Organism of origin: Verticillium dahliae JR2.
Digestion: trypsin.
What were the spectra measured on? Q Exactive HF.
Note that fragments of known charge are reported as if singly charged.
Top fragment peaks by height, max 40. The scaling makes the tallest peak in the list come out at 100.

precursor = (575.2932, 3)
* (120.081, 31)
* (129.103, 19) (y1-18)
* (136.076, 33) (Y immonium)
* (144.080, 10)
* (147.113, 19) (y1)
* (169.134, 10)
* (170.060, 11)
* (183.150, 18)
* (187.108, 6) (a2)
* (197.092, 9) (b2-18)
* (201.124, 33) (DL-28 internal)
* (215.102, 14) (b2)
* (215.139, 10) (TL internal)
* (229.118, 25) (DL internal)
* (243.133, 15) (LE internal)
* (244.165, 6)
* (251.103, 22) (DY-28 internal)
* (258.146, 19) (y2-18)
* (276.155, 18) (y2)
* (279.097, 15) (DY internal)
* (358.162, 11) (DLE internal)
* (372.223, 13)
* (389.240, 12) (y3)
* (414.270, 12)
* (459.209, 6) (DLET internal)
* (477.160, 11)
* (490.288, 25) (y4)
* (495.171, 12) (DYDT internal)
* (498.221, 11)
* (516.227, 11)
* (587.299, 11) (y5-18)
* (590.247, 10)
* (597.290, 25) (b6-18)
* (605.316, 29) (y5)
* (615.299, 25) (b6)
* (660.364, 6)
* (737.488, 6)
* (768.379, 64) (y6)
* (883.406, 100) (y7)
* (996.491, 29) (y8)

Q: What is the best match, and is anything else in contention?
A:
1. VDLETGIIDYDTLEK	near certain

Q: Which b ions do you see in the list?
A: b2 and b6.

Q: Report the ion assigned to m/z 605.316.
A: Peak m/z 605.316 -> y5: the last 5 residues (DTLEK), charge 1+.

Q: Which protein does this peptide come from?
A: Serine hydroxymethyltransferase (BJF96_g4155, A0A2J8F664), residues 170 to 184.

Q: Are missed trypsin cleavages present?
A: No.